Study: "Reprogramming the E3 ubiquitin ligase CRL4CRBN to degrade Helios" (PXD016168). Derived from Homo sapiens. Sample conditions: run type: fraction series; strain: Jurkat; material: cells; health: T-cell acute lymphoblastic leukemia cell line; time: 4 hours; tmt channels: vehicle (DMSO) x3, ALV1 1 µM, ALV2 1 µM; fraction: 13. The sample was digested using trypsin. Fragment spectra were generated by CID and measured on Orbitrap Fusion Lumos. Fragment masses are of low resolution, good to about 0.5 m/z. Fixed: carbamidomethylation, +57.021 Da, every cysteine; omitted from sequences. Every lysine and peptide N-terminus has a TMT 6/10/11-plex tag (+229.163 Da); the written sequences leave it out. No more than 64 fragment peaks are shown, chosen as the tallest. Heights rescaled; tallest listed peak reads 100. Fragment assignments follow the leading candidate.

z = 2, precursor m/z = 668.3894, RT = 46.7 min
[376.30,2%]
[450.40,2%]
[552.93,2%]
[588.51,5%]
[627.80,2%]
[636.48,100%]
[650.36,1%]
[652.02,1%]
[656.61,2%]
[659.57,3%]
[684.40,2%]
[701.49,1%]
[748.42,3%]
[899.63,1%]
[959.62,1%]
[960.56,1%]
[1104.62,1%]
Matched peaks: 376.30 [y1 +K] | 588.51 [y3 +LV] | 748.42 [b5] | 960.56 [b7 +LV] | 659.57 [precursor-H2O++]
Peptide: M(+15.99)ANADLVK, probability 70% or M(+15.99)QENLVK, probability 15%
The evidence is split between these peptides.